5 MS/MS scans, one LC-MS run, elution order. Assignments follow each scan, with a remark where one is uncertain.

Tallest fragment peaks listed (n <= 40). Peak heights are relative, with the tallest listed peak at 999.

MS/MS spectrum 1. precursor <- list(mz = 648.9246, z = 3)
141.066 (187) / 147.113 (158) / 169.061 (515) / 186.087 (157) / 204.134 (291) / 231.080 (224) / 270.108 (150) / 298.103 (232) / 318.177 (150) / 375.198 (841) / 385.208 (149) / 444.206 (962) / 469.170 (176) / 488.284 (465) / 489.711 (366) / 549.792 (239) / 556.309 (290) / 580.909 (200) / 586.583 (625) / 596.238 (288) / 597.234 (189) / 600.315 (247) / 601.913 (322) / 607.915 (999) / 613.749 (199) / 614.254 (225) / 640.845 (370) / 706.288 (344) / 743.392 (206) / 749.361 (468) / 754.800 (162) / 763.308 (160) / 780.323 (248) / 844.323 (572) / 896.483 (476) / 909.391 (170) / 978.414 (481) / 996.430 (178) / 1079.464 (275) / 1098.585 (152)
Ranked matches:
1. QGENGQM(cam)M(ox)SC(cam)TC(cam)LGNGK: fair
Precursor neutral mass: 1943.752 Da
Fragment annotation:
- y1, 147.113
- y2, 204.134
- y3, 318.177
- y4, 375.198
- y5, 488.284
- y7, 749.361
- y8, 909.391
- y9, 996.430
- b2, 186.087
- b6, 614.254
- y9-H2O, 978.414
- y9-H2O^2, 489.711
- y10-CH4SO, 1079.464
- b2-NH3, 169.061
- b3-NH3, 298.103
- b5-NH3, 469.170
- b6-H2O, 596.238

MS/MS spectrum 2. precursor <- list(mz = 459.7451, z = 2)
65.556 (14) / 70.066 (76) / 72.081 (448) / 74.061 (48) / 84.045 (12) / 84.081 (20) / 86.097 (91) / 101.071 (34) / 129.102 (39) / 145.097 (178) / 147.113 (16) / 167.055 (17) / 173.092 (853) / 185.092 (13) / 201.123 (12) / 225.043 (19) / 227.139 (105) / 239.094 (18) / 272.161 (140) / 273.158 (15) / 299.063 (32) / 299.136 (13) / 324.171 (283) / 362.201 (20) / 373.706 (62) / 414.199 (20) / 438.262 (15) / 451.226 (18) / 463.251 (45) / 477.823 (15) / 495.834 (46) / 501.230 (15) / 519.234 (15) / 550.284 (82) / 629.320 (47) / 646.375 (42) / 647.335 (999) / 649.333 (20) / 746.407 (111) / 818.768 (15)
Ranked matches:
1. TAVPSTGASK: firm
Mods: none | Theoretical neutral mass: 917.4818 Da | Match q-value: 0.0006 | Precursor neutral mass: 917.476 Da
Fragment annotation:
- y1, 147.113
- y4, 362.201
- y5, 463.251
- y6, 550.284
- y7, 647.335
- y7^2, 324.171
- y8, 746.407
- y8^2, 373.706
- b2, 173.092
- b3, 272.161
- y1-H2O, 129.102
- y7-H2O, 629.320
- a1, 74.061
- a2, 145.097
- internal PS, 185.092
- internal PSTGA, 414.199
- internal PSTGAS, 501.230
- immonium P, 70.066
- immonium V, 72.081
- immonium K-NH3, 84.081

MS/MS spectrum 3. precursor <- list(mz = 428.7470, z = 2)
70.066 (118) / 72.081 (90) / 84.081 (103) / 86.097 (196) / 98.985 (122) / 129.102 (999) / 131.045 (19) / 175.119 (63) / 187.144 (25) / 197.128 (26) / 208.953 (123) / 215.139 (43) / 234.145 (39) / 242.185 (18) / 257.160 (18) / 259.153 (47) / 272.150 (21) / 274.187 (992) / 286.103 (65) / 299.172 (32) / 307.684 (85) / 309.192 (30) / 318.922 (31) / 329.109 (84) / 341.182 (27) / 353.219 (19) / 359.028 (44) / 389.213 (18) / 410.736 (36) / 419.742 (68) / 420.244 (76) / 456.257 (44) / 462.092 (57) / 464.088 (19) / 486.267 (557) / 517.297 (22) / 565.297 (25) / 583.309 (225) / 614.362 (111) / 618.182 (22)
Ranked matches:
1. (fo)-TIKPDVR: good
Mods: formylation on the N-terminus | Theoretical neutral mass: 855.4814 Da | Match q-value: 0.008 | Precursor neutral mass: 855.479 Da
Fragment annotation:
- y1, 175.119
- y2, 274.187
- y3, 389.213
- y4, 486.267
- y5, 614.362
- y5^2, 307.684
- b5, 583.309
- y2-NH3, 257.160
- y5-NH3^2, 299.172
- b3-H2O, 353.219
- b5-H2O, 565.297
- a2, 215.139
- precursor-H2O^2, 419.742
- internal IK, 242.185
- internal KPD, 341.182
- immonium P, 70.066
- immonium V, 72.081
- immonium K-NH3, 84.081
- immonium L/I, 86.097

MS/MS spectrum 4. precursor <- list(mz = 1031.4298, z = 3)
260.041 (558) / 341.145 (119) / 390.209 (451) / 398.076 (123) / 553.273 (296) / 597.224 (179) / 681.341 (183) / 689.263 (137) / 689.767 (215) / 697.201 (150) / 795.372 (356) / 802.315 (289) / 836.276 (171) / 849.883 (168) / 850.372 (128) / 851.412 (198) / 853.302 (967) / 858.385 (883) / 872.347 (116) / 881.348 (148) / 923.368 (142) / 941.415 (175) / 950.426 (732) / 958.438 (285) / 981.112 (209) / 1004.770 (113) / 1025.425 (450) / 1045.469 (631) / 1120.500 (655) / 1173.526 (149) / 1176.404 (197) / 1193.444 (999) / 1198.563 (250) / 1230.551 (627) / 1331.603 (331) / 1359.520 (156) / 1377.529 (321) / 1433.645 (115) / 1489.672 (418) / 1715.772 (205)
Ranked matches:
1. C(triox)DNC(cam)RRPGGEPSPEGTTGQSYNQYSQR: good
Mods: trioxidation on C1 and carbamidomethylation on C4 | Theoretical neutral mass: 3091.2744 Da | Precursor neutral mass: 3091.268 Da
Fragment annotation:
- y3, 390.209
- y4, 553.273
- y6, 795.372
- y7, 958.438
- y8, 1045.469
- y9, 1173.526
- y10, 1230.551
- y11, 1331.603
- y13, 1489.672
- y15, 1715.772
- y15^2, 858.385
- y17^2, 950.426
- y21^2, 1120.500
- b5, 697.201
- b6, 853.302
- b10, 1193.444
- b10^2, 597.224
- b12, 1377.529
- b12^2, 689.263
- b14^2, 802.315
- b16^2, 881.348
- y7-NH3, 941.415
- b6-NH3, 836.276
- b10-NH3, 1176.404
- b12-H2O, 1359.520
- b16-H2O^2, 872.347
- b17-NH3^2, 923.368
- precursor-H2O^3, 1025.425
- internal PGGE, 341.145
- b12^2 isotope, 689.767

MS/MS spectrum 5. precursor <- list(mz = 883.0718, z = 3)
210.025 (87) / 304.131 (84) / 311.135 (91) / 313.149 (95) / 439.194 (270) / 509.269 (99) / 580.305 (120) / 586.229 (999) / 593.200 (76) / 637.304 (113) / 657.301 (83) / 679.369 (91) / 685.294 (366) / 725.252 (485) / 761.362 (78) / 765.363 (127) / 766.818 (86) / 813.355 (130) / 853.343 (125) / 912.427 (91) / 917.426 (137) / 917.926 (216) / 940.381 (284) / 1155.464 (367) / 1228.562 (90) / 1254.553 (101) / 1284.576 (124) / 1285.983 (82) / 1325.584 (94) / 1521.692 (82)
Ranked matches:
1. QAQQMVQPQSPVAVSQSKPGC(cam)YDN: good
Mods: carbamidomethylation on C21 | Theoretical neutral mass: 2646.2166 Da | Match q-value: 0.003 | Precursor neutral mass: 2646.194 Da
Fragment annotation:
- y6, 725.252
- y7, 853.343
- y8, 940.381
- y10, 1155.464
- y11, 1254.553
- y12, 1325.584
- y14, 1521.692
- y14^2, 761.362
- y17^2, 917.426
- b3-NH3, 311.135
- b4-NH3, 439.194
- internal PQS, 313.149
- internal PQSPV, 509.269
- internal PQSPVA, 580.305
- internal PGC(cam)YD, 593.200
- y17^2 isotope, 917.926

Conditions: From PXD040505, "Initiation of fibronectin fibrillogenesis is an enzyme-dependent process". The sample was taken from Homo sapiens. The sample was digested using trypsin. The experiment used HCD for fragmentation.